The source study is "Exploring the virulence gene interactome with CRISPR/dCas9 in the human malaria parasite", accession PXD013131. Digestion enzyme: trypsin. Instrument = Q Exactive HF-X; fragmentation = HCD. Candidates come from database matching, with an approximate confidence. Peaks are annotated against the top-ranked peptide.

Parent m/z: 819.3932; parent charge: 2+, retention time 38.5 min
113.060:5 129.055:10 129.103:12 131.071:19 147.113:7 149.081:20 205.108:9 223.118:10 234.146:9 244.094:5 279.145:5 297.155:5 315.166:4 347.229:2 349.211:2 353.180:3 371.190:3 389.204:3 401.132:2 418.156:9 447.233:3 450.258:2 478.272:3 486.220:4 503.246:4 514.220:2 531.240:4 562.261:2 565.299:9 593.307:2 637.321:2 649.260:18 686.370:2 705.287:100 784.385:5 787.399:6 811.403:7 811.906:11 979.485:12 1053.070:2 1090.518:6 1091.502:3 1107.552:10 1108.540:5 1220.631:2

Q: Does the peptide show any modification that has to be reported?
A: No.

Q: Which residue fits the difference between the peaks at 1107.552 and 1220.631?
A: It works out to 113.079, which fits leucine or isoleucine (L/I) (residue mass 113.084).

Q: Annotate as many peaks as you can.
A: y1 147.11 | y2 234.15 | y3 347.23 | y4 478.27 | y5 565.30 | y9 979.49 | y10 1107.55 | y11 1220.63 | b4 418.16 | b5 531.24 | y1-H2O 129.10 | y10-NH3 1090.52 | b4-NH3 401.13 | b5-NH3 514.22 | a5 503.25

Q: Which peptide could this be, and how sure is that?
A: SSENIQSNNVSMISK - almost certain

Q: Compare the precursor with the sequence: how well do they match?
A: Calculated m/z: 819.3936; error: -0.5 ppm.

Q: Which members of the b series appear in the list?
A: b4 and b5.